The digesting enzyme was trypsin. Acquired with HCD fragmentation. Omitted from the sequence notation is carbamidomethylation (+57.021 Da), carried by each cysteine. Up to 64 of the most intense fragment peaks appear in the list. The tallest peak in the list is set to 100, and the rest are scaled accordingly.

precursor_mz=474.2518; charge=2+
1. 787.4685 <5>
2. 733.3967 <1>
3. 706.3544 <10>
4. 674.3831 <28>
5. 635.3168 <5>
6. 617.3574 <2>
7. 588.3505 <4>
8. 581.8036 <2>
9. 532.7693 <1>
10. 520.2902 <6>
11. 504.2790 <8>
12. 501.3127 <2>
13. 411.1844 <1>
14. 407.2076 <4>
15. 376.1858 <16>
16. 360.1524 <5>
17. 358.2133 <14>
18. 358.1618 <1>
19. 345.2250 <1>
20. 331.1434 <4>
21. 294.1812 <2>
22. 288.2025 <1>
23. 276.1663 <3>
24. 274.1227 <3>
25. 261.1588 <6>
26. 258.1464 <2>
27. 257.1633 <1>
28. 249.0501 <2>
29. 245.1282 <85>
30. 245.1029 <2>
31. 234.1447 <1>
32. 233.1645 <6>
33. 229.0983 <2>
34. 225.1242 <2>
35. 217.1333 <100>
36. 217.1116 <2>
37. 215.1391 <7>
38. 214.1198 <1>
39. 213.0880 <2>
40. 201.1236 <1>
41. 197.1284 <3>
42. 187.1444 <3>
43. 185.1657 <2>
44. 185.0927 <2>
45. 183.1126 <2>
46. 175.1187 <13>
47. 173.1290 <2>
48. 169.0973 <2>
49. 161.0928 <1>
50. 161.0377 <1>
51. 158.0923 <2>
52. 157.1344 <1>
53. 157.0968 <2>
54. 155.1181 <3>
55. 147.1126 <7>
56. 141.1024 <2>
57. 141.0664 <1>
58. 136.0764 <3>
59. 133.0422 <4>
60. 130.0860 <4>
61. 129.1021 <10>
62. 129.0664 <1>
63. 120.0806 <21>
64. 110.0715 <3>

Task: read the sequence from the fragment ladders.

A neutral mass of 946.489 Da follows from the precursor at m/z 474.2518 with charge 2+.

Reading from the C-terminal end, the y series starts at water plus a proton (19.018):
y1 175.1187: +156.1009 = R
y ion 504.2790: +329.1603 = a stretch that the mass alone does not identify
y ion 617.3574: +113.0784 = L/I
y ion 674.3831: +57.0257 = G
y ion 787.4685: +113.0854 = L/I
The last y ion falls 160.03 short of MH+, which corresponds to C(+57.02)

b series read N-terminus first; origin at a proton (1.007):
b2 274.1227: +273.1154 = a gap (could be C(+57.02) + L/I, or S + W, in either order)
b3 331.1434: +57.0207 = G

Together the steps give CLGL{329.1603}R, with each open stretch written as its mass. Read L as L or I.

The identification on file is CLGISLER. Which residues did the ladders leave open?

The gap of 329.1603 is SLE, calculated 329.159.
The whole peptide comes to 946.491 Da, against 946.489 measured.

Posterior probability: 99%
Annotated peaks:
* 133.0422 = a1
* 158.0923 = y1-NH3
* 175.1187 = y1
* 274.1227 = b2
* 331.1434 = b3
* 504.2790 = y4
* 617.3574 = y5
* 674.3831 = y6
* 787.4685 = y7